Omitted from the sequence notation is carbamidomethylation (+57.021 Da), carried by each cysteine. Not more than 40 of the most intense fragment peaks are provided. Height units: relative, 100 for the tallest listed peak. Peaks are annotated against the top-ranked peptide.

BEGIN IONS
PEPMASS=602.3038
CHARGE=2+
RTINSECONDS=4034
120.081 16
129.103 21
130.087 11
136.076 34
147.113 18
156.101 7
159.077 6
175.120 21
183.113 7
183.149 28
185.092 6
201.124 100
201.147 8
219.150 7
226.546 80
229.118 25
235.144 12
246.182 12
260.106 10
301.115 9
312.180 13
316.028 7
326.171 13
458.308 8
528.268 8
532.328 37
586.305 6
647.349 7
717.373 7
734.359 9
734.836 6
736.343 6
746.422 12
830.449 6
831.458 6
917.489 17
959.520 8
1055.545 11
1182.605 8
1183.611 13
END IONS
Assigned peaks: 175.120 -> y1 +R, 532.328 -> y4 +PFL, 647.349 -> y5 +D, 746.422 -> y6 +V, 959.520 -> y9 +GGV, 120.081 -> imm. F
Leading candidate: EDGGVVDPFLR - 99%
Chemical formula: C53H82N14O18
Calculated mass: 1202.5932 Da
Matched intensity: 16%
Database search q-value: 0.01
Order taken from the database: E1-D2, G3-V5, P8-L10

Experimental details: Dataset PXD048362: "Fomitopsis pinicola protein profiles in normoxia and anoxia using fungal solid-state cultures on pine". The sample under study is from Fomitopsis pinicola. Cleavage enzyme: trypsin. Acquired on Orbitrap Exploris 480.